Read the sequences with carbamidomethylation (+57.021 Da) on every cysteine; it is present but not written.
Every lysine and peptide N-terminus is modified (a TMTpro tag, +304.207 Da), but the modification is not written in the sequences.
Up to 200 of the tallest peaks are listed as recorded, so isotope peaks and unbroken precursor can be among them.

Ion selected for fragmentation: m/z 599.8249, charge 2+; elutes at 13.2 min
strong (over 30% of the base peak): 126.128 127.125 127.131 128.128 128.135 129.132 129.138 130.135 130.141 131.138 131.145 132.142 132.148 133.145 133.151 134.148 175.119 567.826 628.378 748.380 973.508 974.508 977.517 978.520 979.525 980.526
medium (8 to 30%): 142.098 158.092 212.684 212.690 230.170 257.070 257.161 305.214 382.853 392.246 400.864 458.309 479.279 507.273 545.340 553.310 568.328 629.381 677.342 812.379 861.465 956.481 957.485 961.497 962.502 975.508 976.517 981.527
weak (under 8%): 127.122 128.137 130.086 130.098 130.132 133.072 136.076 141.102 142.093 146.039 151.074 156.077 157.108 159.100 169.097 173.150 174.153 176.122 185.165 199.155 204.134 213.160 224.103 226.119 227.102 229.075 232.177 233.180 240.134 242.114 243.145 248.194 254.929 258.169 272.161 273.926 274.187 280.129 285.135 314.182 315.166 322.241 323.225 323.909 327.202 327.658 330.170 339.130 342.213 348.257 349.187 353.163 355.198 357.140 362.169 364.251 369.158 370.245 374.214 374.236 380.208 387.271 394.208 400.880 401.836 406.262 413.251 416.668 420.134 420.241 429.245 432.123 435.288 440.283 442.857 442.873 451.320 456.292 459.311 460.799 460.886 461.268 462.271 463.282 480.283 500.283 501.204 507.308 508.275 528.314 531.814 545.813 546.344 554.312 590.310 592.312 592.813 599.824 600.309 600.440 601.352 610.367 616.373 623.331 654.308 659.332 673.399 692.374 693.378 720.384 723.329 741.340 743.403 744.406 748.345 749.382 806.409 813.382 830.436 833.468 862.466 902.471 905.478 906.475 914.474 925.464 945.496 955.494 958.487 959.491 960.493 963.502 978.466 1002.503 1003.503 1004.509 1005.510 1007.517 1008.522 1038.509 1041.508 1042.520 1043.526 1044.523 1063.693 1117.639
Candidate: SDM(ox)SAIVR (very strong)
Modifications: oxidation on M3
Molecular formula: C43[13C]7H88N12[15N]2O17S
Calculated monoisotopic mass: 1197.6348 Da
Cleavages seen: 7 of 7
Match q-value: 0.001
Protein: Segment polarity protein dishevelled homolog DVL-1 (Dvl1, Q9WVB9)
Residues: 413-420
Residues whose order the peaks leave open: none
Peak labels:
m/z 628.378: y6-CH4SO
m/z 131.138: tag reporter
m/z 129.138: tag reporter
m/z 175.119: y1
m/z 133.145: tag reporter
m/z 126.128: tag reporter
m/z 130.141: tag reporter
m/z 127.131: tag reporter
m/z 134.148: tag reporter
m/z 133.151: tag reporter
m/z 128.135: tag reporter
m/z 130.135: tag reporter
m/z 132.142: tag reporter
m/z 128.128: tag reporter
m/z 129.132: tag reporter
m/z 567.826: prec-CH4SO++
m/z 132.148: tag reporter
m/z 131.145: tag reporter
m/z 127.125: tag reporter
m/z 748.380: b5-CH4SO
m/z 479.279: a2
m/z 507.273: b2
m/z 629.381: y6-CH4SO 13C
m/z 568.328: prec-CH4SO++ 13C
m/z 458.309: y4
m/z 861.465: b6-CH4SO
m/z 257.161: y2-NH3
m/z 392.246: b1
m/z 545.340: y5
m/z 158.092: y1-NH3
m/z 677.342: b4-CH4SO
m/z 305.214: intact tag
m/z 812.379: b5
m/z 364.251: a1
m/z 749.382: b5-CH4SO 13C
m/z 743.403: y7-CH4SO
m/z 692.374: y6
m/z 590.310: b3-CH4SO
m/z 274.187: y2
m/z 370.245: y3-NH3
m/z 176.122: y1 13C
m/z 480.283: a2 13C
m/z 272.161: SAI internal
m/z 862.466: b6-CH4SO 13C
m/z 654.308: b3
m/z 741.340: b4
m/z 546.344: y5 13C
m/z 130.132: tag reporter
m/z 157.108: y1-H2O
m/z 128.137: tag reporter
m/z 925.464: b6
m/z 813.382: b5 13C
m/z 528.314: y5-NH3
m/z 127.122: tag reporter
m/z 387.271: y3
m/z 459.311: y4 13C
m/z 693.378: y6 13C
m/z 508.275: b2 13C
m/z 744.406: y7-CH4SO 13C
m/z 599.824: prec++
m/z 723.329: b4-H2O

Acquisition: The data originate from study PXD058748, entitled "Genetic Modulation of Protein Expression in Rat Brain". Taxon: Rattus norvegicus. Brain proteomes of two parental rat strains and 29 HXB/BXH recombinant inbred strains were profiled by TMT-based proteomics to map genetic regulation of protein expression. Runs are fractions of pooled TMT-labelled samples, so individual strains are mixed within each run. The sample: material: whole brain. The digestion used trypsin. Instrument = Orbitrap Fusion; fragmentation = HCD.